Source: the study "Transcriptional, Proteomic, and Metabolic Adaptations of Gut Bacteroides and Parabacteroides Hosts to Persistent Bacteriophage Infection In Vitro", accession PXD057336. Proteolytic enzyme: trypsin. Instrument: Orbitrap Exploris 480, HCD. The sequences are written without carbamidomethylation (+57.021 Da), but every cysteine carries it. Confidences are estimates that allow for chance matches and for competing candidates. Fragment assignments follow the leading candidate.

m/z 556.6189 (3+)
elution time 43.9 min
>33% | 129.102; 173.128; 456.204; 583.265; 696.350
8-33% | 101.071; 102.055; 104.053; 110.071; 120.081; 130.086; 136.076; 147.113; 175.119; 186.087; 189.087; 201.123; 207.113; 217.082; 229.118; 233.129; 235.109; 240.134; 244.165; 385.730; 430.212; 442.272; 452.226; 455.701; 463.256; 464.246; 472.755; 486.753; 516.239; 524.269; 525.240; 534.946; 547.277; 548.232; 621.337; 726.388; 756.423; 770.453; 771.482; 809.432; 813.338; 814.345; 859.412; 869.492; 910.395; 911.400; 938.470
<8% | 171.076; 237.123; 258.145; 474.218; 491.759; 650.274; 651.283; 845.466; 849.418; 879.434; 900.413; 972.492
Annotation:
ion	m/z
y(1)	175.12
y(3)	452.23
y(4)	583.27
y(5)	696.35
y(6)	809.43
y(7)	938.47
y(11)^2+	726.39
b(2)	217.08
b(4)	474.22
b(7)	859.41
b(7)^2+	430.21
b(8)	972.49
b(8)^2+	486.75
b(4)-H2O	456.20
a(2)	189.09
imm(Q)	101.07
imm(E)	102.06
imm(M)	104.05
imm(Y)	136.08
Suggested sequence: SEKEKQEILMNYR
Assignment confidence: 0.99
Elemental formula: C71H118N20O24S
Share of listed intensity explained: 40%
Measured neutral mass: 1666.835 Da